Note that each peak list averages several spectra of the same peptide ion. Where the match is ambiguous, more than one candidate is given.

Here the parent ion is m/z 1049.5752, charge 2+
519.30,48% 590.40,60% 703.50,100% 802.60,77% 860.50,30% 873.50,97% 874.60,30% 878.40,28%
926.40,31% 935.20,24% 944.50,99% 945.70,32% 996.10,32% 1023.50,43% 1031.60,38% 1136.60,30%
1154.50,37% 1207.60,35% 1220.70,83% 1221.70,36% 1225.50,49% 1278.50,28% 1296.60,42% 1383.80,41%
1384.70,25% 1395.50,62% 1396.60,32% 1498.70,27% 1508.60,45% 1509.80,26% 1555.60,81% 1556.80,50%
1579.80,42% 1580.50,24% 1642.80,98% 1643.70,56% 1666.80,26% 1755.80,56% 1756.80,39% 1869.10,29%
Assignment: TQILSGDYYLAAVLASALTK, probability 0.99
PTMs: none
Calculated mass: 2097.1358 Da
Protein: Coatomer subunit beta (sec26, Q9UUF7)
Protein positions: 548-567
Organism: Schizosaccharomyces pombe
What each peak is:
519.30 y5
590.40 y6
703.50 y7
802.60 y8
860.50 b8-18
873.50 y9
874.60 y9 M+1
878.40 b8
935.20 y18(2+)
944.50 y10
1023.50 b9-18
1136.60 b10-18
1154.50 b10
1207.60 b11-18
1220.70 y12
1221.70 y12 M+1
1225.50 b11
1278.50 b12-18
1296.60 b12
1383.80 y13
1384.70 y13 M+1
1395.50 b13
1396.60 b13 M+1
1498.70 y14
1508.60 b14
1555.60 y15
1579.80 b15
1642.80 y16
1643.70 y16 M+1
1666.80 b16
1755.80 y17
1756.80 y17 M+1
1869.10 y18

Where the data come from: This sample is of Schizosaccharomyces pombe origin. The peptide ions were fragmented by CID. Fragment tolerance: 0.5 m/z.